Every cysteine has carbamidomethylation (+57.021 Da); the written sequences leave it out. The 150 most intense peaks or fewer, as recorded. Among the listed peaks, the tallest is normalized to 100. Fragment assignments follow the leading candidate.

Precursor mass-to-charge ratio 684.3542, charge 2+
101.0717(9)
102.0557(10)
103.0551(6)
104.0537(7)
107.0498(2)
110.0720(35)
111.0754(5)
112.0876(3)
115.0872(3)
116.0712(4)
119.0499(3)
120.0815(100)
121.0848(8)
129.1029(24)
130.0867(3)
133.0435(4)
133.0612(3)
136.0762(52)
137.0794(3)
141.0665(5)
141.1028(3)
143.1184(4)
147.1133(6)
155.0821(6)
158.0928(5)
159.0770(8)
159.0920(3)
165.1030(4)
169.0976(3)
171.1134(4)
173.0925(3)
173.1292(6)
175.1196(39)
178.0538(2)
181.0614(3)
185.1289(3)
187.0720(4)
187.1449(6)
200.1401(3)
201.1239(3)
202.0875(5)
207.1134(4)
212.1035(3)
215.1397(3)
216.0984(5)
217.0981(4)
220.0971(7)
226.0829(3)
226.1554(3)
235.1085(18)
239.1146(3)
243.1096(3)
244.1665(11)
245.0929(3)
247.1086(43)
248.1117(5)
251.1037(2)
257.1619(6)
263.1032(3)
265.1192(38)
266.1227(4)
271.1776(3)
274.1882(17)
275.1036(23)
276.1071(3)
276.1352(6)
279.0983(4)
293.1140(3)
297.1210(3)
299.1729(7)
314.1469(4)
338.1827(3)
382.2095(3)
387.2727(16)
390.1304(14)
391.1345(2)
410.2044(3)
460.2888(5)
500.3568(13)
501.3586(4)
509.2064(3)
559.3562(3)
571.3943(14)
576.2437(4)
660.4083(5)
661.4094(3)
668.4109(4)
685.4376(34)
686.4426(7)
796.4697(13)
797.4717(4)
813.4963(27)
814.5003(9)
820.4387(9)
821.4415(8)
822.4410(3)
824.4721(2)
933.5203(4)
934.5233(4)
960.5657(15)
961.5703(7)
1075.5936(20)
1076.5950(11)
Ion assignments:
101.0717 imm(Q)
102.0557 a1
112.0876 imm(R-NH3)
120.0815 imm(F)
121.0848 imm(F) isotope
136.0762 imm(Y)
137.0794 imm(Y) isotope
158.0928 y1-NH3
175.1196 y1
185.1289 internal AL
235.1085 internal DF-CO
243.1096 internal QN
251.1037 internal YD-CO
257.1619 y2-NH3
263.1032 internal DF
265.1192 a2
266.1227 a2 isotope
274.1882 y2
275.1036 b2-H2O
276.1071 b2-H2O isotope
276.1352 internal FQ
279.0983 internal YD
293.1140 b2
299.1729 internal NAL
314.1469 internal QNA
387.2727 y3
390.1304 b3-H2O
391.1345 b3-H2O isotope
500.3568 y4
501.3586 y4 isotope
571.3943 y5
668.4109 y6-NH3
796.4697 y7-NH3
797.4717 y7-NH3 isotope
813.4963 y7
814.5003 y7 isotope
960.5657 y8
961.5703 y8 isotope
1075.5936 y9
1076.5950 y9 isotope
Candidate: EYDFQNALIVR [high]
Mods: none
Calculated monoisotopic mass: 1366.6881 Da
Precursor error: +4.2 ppm
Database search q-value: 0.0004
Precursor neutral mass: 1366.694 Da
Termini: one end was not made by the enzyme
Stretches of unproven order: E1-Y2, Q5-N6

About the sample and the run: The analysed material came from Equus caballus. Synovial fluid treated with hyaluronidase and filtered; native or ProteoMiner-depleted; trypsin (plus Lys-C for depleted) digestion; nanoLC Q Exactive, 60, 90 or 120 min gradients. The sample: material: synovial fluid; extract: native (no depletion). The peptides come from proteins digested with trypsin. Data were collected on Q Exactive.